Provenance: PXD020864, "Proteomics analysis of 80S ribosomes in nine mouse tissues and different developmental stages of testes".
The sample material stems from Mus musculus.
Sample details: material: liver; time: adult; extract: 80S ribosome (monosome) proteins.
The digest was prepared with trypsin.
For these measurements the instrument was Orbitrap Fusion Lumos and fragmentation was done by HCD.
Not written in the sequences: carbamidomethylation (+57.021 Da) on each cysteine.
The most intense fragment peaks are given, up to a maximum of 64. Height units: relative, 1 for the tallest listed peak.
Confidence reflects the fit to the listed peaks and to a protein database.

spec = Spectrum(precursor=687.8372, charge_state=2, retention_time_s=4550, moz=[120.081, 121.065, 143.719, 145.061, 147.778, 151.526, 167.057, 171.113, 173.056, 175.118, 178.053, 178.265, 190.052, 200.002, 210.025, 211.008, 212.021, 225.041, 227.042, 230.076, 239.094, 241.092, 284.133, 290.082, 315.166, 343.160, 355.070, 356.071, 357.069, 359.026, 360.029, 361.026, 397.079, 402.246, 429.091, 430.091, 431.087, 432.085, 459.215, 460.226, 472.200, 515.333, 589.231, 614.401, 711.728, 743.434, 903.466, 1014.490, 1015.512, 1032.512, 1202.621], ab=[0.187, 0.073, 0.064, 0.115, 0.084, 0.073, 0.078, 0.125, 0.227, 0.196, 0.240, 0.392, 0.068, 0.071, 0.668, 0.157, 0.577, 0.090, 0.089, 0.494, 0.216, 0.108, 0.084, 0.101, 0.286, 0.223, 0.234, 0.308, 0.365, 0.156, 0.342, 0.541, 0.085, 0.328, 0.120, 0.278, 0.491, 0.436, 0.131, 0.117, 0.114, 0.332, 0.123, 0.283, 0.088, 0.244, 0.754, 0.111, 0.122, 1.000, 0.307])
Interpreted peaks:
| m/z | ion |
|---|---|
| 175.12 | y1 +R |
| 402.25 | y3 +NL |
| 515.33 | y4 +I |
| 614.40 | y5 +V |
| 743.43 | y6 +E |
| 903.47 | y7 +C |
| 1032.51 | y8 +E |
| 1202.62 | y10 +GI |
| 173.06 | b1 +(carb)-E |
| 230.08 | b2 +G |
| 343.16 | b3 +I |
| 472.20 | b4 +E |
| 1014.49 | y8-H2O |
| 145.06 | a1 |
| 315.17 | a3 |
| 171.11 | int(GI) |
| 290.08 | int(EC) |
Peptide candidates:
#1 (carb)-EGIECEVINLR (good, 90%)
PTMs: carbamylation on the N-terminus | Calculated mass: 1373.6609 Da | Error: -0.8 ppm | Protein match: Pyruvate dehydrogenase E1 component subunit beta, mitochondrial (Pdhb, Q9D051) | Residues: 259-269 | Taxon: Mus musculus | Measured neutral mass: 1373.660 Da | Order not shown by the fragments: N9-L10